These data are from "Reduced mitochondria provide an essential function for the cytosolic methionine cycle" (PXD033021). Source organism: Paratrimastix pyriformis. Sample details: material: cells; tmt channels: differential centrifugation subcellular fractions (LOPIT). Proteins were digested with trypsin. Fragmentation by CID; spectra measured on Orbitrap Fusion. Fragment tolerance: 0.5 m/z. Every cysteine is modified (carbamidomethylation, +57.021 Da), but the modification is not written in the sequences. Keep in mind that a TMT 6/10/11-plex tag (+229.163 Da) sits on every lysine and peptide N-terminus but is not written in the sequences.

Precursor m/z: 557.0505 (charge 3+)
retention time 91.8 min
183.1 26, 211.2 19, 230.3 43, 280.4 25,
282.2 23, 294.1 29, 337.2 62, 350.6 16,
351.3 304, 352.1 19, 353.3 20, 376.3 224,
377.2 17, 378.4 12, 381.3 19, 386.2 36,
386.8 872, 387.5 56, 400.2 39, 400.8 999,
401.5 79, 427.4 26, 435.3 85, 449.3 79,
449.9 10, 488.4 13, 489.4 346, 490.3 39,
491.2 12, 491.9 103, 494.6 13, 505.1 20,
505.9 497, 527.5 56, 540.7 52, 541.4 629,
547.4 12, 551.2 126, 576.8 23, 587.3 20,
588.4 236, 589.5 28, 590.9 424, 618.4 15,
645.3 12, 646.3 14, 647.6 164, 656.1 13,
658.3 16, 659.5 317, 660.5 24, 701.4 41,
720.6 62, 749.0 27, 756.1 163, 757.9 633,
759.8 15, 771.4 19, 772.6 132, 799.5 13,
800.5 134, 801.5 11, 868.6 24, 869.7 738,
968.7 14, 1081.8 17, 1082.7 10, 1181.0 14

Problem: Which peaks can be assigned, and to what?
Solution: y_1 (376.3), y_2 (489.4), y_3 (588.4), y_4 (659.5), y_5²⁺ (386.8), y_6 (869.7), y_6²⁺ (435.3), y_7 (968.7), b_2 (701.4), b_2²⁺ (351.3), b_3 (800.5), b_3²⁺ (400.8), b_4²⁺ (449.3), b_5²⁺ (505.9), b_6 (1081.8), b_6²⁺ (541.4), b_7²⁺ (590.9), b_8²⁺ (647.6), y_5 or a_3 (772.6), prec-H2O³⁺ (551.2), y_1 isotope (377.2), y_2 isotope (490.3), y_3 isotope (589.5), y_4 isotope (660.5), b_3 isotope (801.5)

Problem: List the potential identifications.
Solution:
- KNVPLAVLK, probability 99%

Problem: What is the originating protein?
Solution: 40S ribosomal protein S27a (PAPYR_4558, A0ABQ8UM12), residues 40 to 48.

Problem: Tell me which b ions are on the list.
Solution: b2, b3, b4, b5, b6, b7 and b8.

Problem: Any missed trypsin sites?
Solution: 1 skipped, after K1.

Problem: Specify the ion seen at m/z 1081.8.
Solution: At m/z 1081.8: b_6, corresponding to the first 6 residues (KNVPLA), charge 1+.